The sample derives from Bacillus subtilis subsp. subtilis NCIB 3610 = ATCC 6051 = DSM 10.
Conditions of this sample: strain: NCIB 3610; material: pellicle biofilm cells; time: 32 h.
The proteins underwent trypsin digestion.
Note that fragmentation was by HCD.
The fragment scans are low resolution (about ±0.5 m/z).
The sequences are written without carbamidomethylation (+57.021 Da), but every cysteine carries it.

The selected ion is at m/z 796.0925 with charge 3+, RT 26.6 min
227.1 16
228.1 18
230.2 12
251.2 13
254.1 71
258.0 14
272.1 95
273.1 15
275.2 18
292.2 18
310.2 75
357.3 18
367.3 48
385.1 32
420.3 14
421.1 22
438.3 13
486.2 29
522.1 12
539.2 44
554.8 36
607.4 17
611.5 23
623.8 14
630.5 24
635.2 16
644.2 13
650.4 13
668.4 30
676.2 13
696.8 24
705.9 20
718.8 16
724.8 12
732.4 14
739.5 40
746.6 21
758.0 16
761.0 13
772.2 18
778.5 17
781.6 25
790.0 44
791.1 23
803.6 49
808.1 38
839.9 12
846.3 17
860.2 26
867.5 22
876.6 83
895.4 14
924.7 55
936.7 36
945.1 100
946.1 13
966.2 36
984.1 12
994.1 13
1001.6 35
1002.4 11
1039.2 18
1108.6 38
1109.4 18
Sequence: AVTILHHTRPEHVNIETQYK
Assignment confidence: very strong, 99%
PTMs: none; Elemental formula: C106H168N32O31; Theoretical neutral mass: 2385.2553 Da; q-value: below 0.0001; Protein match: Uncharacterized protein YvbH (yvbH, O32245); Organism: Bacillus subtilis; Stretches of unproven order: A1-V2, T8-H12, Y19-K20
Fragment assignments:
b3-18	254.1
b3	272.1
y2-18	292.2
y2	310.2
b4-18	367.3
b4	385.1
y10^3+ or y3-17	421.1
y3	438.3
y4	539.2
b10-18^2+	554.8
a6	607.4
y5-18 or b17^3+	650.4
y5	668.4
b12^2+	696.8
y18^3+	739.5
b13^2+	746.6
b14^2+	803.6
y13^2+	808.1
b15^2+	860.2
y14^2+	876.6
y7	895.4
b16^2+	924.7
y15^2+	945.1
b17-18^2+	966.2
y16^2+	1001.6
b18^2+	1039.2
y18^2+	1108.6